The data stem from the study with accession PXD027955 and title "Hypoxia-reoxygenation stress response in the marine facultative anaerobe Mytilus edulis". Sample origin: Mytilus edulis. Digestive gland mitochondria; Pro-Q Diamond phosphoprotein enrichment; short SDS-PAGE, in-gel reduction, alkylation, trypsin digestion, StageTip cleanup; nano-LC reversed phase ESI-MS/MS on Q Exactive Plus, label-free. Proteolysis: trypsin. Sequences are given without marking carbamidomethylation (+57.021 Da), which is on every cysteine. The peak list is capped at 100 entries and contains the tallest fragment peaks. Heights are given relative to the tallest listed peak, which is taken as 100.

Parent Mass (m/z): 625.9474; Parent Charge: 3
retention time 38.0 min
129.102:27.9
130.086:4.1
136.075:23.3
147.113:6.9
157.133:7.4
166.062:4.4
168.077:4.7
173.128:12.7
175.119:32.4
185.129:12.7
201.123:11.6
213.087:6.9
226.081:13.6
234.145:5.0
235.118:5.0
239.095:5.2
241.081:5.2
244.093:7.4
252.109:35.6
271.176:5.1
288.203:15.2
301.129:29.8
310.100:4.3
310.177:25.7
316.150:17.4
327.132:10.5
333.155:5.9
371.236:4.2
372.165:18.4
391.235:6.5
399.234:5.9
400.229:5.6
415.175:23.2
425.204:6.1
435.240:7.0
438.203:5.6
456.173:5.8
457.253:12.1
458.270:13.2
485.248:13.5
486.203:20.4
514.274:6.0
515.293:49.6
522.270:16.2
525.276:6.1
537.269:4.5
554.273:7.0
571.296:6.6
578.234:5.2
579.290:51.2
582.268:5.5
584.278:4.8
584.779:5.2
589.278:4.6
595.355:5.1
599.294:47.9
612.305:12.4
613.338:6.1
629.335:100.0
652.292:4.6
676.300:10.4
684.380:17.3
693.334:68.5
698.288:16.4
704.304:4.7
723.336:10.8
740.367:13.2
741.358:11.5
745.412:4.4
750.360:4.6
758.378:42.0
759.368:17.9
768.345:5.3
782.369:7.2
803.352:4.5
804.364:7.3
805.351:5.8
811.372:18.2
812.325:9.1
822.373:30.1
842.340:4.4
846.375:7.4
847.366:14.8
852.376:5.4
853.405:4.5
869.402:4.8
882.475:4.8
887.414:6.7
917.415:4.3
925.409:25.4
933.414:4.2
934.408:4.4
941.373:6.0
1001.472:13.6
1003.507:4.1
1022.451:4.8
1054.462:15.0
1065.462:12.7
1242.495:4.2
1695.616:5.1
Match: IAYHNPDNEENGSM[Oxidation]IR
How sure: confident, 99%
Not ruled out: none
PTMs: oxidation on M14
Molecular formula: C77H118N24O29S
Monoisotopic mass: 1874.8217 Da
Mass error: -0.7 ppm
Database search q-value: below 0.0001
From protein: Guanine nucleotide-binding protein subunit alpha (MEDL_28336, A0A8S3S5V7)
Identified fragments:
* 136.075 = imm Y
* 157.133 = a2
* 175.119 = y1
* 185.129 = b2
* 271.176 = y2-NH3
* 288.203 = y2
* 327.132 = internal NPD
* 371.236 = y3-CH4SO
* 372.165 = internal AYH
* 415.175 = internal YHN
* 435.240 = y3
* 456.173 = internal PDNE
* 457.253 = a4
* 458.270 = y4-CH4SO
* 485.248 = b4
* 515.293 = y5-CH4SO
* 522.270 = y4
* 571.296 = a5
* 579.290 = y5
* 582.268 = b5-NH3
* 599.294 = b5
* 629.335 = y6-CH4SO
* 676.300 = y6-NH3
* 693.334 = y6
* 758.378 = y7-CH4SO
* 804.364 = y7-H2O
* 805.351 = y7-NH3
* 811.372 = b7
* 822.373 = y7
* 925.409 = b8
* 933.414 = y8-H2O
* 1054.462 = b9
* 1065.462 = y9